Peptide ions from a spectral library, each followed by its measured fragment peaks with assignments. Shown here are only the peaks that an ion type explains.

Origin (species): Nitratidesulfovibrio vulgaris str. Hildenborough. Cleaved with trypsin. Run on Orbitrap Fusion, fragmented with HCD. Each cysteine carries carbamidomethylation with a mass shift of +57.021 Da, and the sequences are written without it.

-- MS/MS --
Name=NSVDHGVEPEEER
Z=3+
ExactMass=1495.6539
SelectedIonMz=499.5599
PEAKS
102.055,181 [immonium E]
110.072,140 [immonium H]
174.088,143 [a2]
175.119,284 [y1]
202.083,87 [b2]
304.163,307 [y2]
330.155,346 [y5²⁺]
409.183,81 [int VDHG]
433.206,287 [y3]
541.252,144 [y9²⁺]
544.240,130 [y4-H2O]
562.249,245 [y4]
659.303,1000 [y5]
770.335,135 [y6-H2O]
788.345,169 [y6]
944.435,315 [y8]
Probability correct: 99%

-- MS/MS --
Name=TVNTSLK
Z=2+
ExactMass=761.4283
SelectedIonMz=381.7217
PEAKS
129.103,124 [y1-H2O]
130.087,42 [y1-NH3]
147.113,104 [y1]
173.129,1000 [a2]
183.114,73 [b2-H2O]
188.104,33 [int NT-CO]
201.124,92 [b2]
216.099,189 [int NT]
260.198,105 [y2]
285.121,113 [int NTS-H2O]
303.132,32 [int NTS]
347.230,121 [y3]
398.206,45 [b4-H2O]
448.279,78 [y4]
544.313,44 [y5-H2O]
545.295,85 [y5-NH3]
562.322,309 [y5]
661.392,63 [y6]
Probability correct: 99%